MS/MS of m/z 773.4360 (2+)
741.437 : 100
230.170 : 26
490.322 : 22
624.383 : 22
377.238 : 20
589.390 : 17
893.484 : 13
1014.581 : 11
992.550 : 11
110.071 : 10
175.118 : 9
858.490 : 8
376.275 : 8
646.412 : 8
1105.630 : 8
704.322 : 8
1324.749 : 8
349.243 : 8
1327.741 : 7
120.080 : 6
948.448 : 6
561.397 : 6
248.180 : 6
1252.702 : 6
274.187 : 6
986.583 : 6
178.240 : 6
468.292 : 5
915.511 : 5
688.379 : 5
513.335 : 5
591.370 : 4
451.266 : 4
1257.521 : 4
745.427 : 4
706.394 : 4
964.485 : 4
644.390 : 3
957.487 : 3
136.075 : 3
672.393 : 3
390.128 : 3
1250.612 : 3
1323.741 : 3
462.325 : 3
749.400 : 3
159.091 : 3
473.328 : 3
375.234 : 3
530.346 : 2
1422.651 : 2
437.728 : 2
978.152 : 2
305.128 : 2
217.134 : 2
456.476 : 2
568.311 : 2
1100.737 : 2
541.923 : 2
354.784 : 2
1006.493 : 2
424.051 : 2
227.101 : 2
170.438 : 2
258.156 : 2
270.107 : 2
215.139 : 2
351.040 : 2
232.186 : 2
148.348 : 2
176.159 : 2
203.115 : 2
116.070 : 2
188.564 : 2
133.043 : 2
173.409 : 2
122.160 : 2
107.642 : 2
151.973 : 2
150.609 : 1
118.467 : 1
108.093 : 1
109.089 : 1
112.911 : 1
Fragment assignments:
120.080 imm(F)
175.118 y1
230.170 whole tag
258.156 y2-CH4SO
270.107 internal GPD
305.128 y2-NH3
349.243 a1
377.238 b1
462.325 a2
468.292 y4-CH4SO
490.322 b2
561.397 a3
589.390 b3
624.383 y6-CH4SO
646.412 b4
688.379 y6
741.437 parent-CH4SO++
858.490 b6
893.484 y9-CH4SO
915.511 b7
957.487 y9
986.583 a8
992.550 y10-CH4SO
1014.581 b8
1105.630 y11-CH4SO
What it could be:
- (tmt)-FLVGPDGVPLM(ox)R [99%]
Theoretical neutral mass: 1544.8588 Da
Matched intensity: 63%
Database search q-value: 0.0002
Protein's organism: Felis catus
Order not fixed by the main ion series: P5-D6, P9-M11

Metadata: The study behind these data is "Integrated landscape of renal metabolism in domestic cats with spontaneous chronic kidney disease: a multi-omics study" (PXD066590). The sample originates from Felis catus. Experimental condition: material: kidney medulla. Protease used: trypsin. Run on Orbitrap Fusion Lumos.